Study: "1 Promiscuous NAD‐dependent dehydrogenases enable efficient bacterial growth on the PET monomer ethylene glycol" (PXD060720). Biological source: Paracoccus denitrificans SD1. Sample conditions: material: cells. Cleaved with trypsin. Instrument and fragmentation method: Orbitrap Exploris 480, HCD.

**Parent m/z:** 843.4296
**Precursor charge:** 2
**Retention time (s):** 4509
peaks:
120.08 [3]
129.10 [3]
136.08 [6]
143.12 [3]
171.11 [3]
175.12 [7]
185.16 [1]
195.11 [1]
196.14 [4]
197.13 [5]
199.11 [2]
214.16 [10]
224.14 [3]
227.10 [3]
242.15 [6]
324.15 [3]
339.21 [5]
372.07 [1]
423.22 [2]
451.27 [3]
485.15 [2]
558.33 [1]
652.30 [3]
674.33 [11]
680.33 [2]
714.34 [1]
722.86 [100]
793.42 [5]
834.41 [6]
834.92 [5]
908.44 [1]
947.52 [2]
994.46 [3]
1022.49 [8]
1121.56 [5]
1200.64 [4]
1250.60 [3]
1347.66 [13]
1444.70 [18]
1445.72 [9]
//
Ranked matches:
  QLPPEVNDLNDYLR: 99%
Cleavages seen: 10 of 13 | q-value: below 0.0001 | Source protein: Zinc finger, CHC2-family protein (Pden_0446, A1AZ66) | Location: 326-339 | Organism: Paracoccus denitrificans
Interpreted peaks: {"175.12": "y1", "451.27": "y3", "680.33": "y5", "793.42": "y6", "908.44": "y7", "1022.49": "y8", "1121.56": "y9", "1250.60": "y10", "1347.66": "y11", "674.33": "y11++", "1444.70": "y12", "722.86": "y12++", "242.15": "b2", "339.21": "b3", "714.34": "y12-NH3++", "224.14": "b2-H2O", "214.16": "a2", "834.92": "prec-NH3++", "195.11": "internal-PP", "199.11": "internal-PE-CO", "227.10": "internal-PE", "324.15": "internal-PPE", "423.22": "internal-PPEV", "652.30": "internal-PPEVND", "136.08": "immonium Y"}